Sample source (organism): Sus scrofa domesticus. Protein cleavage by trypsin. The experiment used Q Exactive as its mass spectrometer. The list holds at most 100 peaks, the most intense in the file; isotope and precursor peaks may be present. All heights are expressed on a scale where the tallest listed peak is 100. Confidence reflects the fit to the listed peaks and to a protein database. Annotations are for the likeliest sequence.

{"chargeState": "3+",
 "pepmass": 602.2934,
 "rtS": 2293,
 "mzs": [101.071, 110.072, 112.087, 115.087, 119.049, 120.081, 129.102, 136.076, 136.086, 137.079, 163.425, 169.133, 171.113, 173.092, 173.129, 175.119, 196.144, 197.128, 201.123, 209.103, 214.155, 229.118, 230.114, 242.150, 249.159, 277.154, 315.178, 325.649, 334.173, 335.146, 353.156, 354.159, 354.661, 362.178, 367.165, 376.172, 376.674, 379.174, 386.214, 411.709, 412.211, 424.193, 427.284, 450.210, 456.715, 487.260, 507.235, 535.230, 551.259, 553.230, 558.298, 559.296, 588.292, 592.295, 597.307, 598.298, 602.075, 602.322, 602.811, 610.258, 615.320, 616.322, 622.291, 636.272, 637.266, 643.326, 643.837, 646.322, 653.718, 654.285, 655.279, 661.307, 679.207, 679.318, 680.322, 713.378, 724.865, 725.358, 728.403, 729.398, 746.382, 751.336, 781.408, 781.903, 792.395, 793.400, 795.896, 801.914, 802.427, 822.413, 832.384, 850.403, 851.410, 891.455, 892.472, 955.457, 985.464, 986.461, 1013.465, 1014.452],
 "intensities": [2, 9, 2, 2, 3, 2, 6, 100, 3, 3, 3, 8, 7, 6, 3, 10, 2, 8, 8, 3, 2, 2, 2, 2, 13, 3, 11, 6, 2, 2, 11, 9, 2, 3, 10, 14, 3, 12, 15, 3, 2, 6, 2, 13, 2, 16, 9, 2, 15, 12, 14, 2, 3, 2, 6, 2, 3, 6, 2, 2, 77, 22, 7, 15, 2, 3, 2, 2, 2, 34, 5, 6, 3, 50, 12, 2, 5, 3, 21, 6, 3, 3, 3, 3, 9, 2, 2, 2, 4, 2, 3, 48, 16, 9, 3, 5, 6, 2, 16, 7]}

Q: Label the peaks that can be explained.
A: 175.119 is y1; 379.174 is y3; 450.210 is y4; 551.259 is y5; 622.291 is y6; 679.318 is y7; 792.395 is y8; 955.457 is y9; 353.156 is b3; 424.193 is b4; 553.230 is b5; 654.285 is b6; 751.336 is b7; 376.172 is b7(2+); 850.403 is b8; 1013.465 is b9; 507.235 is b9(2+); 592.295 is b11(2+); 315.178 is y3-64; 386.214 is y4-64; 487.260 is y5-64; 558.298 is y6-64; 615.320 is y7-64; 661.307 is y7-18; 728.403 is y8-64; 335.146 is b3-18; 535.230 is b5-18; 636.272 is b6-18; 637.266 is b6-17; 367.165 is b7-18(2+); 832.384 is b8-18; 822.413 is a8; 169.133 is internal PV-28; 171.113 is internal LG; 173.092 is internal AT; 197.128 is internal PV; 209.103 is internal HA; 230.114 is internal GAT; 242.150 is internal LGA; 249.159 is internal YL-28; 277.154 is internal YL; 334.173 is internal YLG; 101.071 is immonium Q; 110.072 is immonium H; 112.087 is immonium R-17; 136.076 is immonium Y; 137.079 is immonium Y isotope; 376.674 is b7(2+) isotope; 616.322 is y7-64 isotope; 680.322 is y7 isotope; 793.400 is y8 isotope; 851.410 is b8 isotope

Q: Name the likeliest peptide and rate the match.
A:
1) SQHAETPVYLGATAGM[+15.9949]R | 0.99

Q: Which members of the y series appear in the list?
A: y1, y3, y4, y5, y6, y7, y8 and y9.

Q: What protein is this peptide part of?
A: Ectonucleoside triphosphate diphosphohydrolase 1 (ENTPD1, Q9MYU4), residues 119 to 135 (not unique: other genes encoding it, 7).

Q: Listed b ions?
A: b3, b4, b5, b6, b7, b8, b9 and b11.

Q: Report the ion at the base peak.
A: m/z 136.076 is assigned as immonium Y, that is, the immonium ion of tyrosine.